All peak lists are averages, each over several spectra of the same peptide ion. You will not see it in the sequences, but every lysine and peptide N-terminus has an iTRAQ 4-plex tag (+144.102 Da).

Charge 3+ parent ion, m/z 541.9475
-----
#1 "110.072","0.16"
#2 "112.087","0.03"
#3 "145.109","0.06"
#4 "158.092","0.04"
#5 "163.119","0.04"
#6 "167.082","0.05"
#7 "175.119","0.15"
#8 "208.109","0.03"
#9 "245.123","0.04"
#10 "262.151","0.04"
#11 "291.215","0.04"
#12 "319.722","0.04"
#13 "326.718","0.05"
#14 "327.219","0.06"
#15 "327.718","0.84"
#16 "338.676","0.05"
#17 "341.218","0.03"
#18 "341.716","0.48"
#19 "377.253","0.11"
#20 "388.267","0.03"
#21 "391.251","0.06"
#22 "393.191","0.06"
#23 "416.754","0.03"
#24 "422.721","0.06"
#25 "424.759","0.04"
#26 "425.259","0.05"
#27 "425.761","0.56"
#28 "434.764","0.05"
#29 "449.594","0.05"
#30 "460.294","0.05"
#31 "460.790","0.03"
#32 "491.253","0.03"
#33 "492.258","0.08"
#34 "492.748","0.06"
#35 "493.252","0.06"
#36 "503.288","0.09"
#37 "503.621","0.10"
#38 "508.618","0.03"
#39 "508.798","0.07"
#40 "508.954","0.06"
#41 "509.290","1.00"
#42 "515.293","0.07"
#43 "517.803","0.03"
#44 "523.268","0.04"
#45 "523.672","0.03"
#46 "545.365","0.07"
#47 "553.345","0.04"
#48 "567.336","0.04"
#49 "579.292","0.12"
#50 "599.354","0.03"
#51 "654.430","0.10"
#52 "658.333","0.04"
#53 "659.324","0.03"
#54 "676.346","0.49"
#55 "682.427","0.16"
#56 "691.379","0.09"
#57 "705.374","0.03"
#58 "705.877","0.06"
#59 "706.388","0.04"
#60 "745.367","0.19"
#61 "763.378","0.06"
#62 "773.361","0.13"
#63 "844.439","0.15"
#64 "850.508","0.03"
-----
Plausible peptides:
1) KAGHVS[Phospho]PSVMSR (0.99)
Modified residues: phosphorylation on S6 | Molecular formula: C60[13C]6H115N20[15N]2O21PS | Intensity explained: 62% | Protein match: Paired immunoglobulin-like receptor B (Pirb, P97484) | Position in protein: 752-763 | Taxon: Mus musculus | Residues whose order the peaks leave open: K1-G3
Fragment matches:
-----
#1 "110.072","0.16" imm. H
#2 "112.087","0.03" imm. R-NH3
#3 "145.109","0.06" tag ion
#4 "158.092","0.04" y1-NH3
#5 "163.119","0.04" ?
#6 "167.082","0.05" ?
#7 "175.119","0.15" y1
#8 "208.109","0.03" ?
#9 "245.123","0.04" y2-NH3
#10 "262.151","0.04" y2
#11 "291.215","0.04" ?
#12 "319.722","0.04" ?
#13 "326.718","0.05" ?
#14 "327.219","0.06" ?
#15 "327.718","0.84" ?
#16 "338.676","0.05" y6²⁺
#17 "341.218","0.03" ?
#18 "341.716","0.48" b4²⁺
#19 "377.253","0.11" ?
#20 "388.267","0.03" ?
#21 "391.251","0.06" b5²⁺
#22 "393.191","0.06" y3
#23 "416.754","0.03" ?
#24 "422.721","0.06" y8-H3PO4²⁺
#25 "424.759","0.04" ?
#26 "425.259","0.05" ?
#27 "425.761","0.56" b6-H3PO4²⁺
#28 "434.764","0.05" ?
#29 "449.594","0.05" ?
#30 "460.294","0.05" ?
#31 "460.790","0.03" ?
#32 "491.253","0.03" y9-H3PO4²⁺
#33 "492.258","0.08" y4
#34 "492.748","0.06" ?
#35 "493.252","0.06" ?
#36 "503.288","0.09" ?
#37 "503.621","0.10" ?
#38 "508.618","0.03" ?
#39 "508.798","0.07" ?
#40 "508.954","0.06" ?
#41 "509.290","1.00" parent-H3PO4³⁺
#42 "515.293","0.07" ?
#43 "517.803","0.03" b8-H3PO4²⁺
#44 "523.268","0.04" ?
#45 "523.672","0.03" ?
#46 "545.365","0.07" b3
#47 "553.345","0.04" ?
#48 "567.336","0.04" b9-H3PO4²⁺
#49 "579.292","0.12" y5
#50 "599.354","0.03" ?
#51 "654.430","0.10" a4
#52 "658.333","0.04" y6-H2O
#53 "659.324","0.03" y6-NH3
#54 "676.346","0.49" y6
#55 "682.427","0.16" b4
#56 "691.379","0.09" ?
#57 "705.374","0.03" ?
#58 "705.877","0.06" ?
#59 "706.388","0.04" ?
#60 "745.367","0.19" y7-H3PO4
#61 "763.378","0.06" ?
#62 "773.361","0.13" ?
#63 "844.439","0.15" y8-H3PO4
#64 "850.508","0.03" b6-H3PO4
-----

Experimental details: Material from Mus musculus was analysed. MS2 fragmentation method: HCD.